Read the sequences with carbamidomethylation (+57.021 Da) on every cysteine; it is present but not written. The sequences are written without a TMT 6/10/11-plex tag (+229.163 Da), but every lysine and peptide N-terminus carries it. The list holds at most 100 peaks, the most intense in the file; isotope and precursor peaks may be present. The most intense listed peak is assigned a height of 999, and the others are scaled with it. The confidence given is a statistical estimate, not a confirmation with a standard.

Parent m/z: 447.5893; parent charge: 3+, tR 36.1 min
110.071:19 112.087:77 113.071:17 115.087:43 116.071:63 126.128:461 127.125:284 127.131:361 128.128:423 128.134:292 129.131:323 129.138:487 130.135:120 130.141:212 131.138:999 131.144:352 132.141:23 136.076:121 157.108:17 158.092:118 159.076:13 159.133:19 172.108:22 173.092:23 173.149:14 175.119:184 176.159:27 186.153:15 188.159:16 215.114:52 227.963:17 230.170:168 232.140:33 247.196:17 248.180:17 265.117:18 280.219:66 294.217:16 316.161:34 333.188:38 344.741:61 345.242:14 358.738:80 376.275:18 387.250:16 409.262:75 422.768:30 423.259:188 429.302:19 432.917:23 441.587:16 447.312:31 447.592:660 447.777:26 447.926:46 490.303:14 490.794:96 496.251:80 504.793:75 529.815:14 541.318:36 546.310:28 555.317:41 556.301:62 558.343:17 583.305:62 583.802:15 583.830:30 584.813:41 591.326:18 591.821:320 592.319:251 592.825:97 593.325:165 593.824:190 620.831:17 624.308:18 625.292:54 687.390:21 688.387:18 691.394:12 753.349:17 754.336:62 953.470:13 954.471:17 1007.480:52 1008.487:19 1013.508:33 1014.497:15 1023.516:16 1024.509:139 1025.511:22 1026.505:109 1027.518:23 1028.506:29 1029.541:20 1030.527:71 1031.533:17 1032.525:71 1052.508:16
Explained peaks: y1 +R 175.119; y2 +G 232.140; y3 +T 333.188; y4 +Y 496.251; y5 +Q(+0.98) 625.292; y6 +E 754.336; b1^2 +K 294.217; b2^2 +E 358.738; b3^2 +Q(+0.98) 423.259; b4^2 +Y 504.793; b5^2 +T 555.317; b6^2 +G 583.830; y1-H2O 157.108; y1-NH3 158.092; y2-NH3 215.114; y3-NH3 316.161; b5-H2O^2 546.310; precursor-H2O^3 441.587; precursor^3 447.592; imm R-NH3 112.087; imm Y 136.076; whole tag 230.170; reporter ion 126.128; reporter ion 127.125; reporter ion 127.131; reporter ion 128.128; reporter ion 128.134; reporter ion 129.131; reporter ion 129.138; reporter ion 130.135; reporter ion 130.141; reporter ion 131.138; reporter ion 131.144; reporter ion isotope 132.141; precursor^3 isotope 447.926
Leading candidate: KEQ(+0.98)YTGR [0.99]
Molecular formula: C53[13C]8H99N13[15N]2O18
Calculated monoisotopic mass: 1339.7502 Da
Share of listed intensity explained: 69%
Cleavages seen: 6 of 6
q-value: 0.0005
Neutral mass: 1339.746 Da

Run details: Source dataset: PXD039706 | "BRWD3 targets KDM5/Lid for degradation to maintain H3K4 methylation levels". The sample originates from Drosophila melanogaster. Experimental condition: material: embryos; time: 18-24 h after egg laying; extract: anti-HA immunoprecipitation; mixed conditions: BRWD3-HA IP and Oregon-R control IP, 3 replicates each. Digest: trypsin. Peptides were fragmented with HCD and the spectra were recorded on Orbitrap Fusion.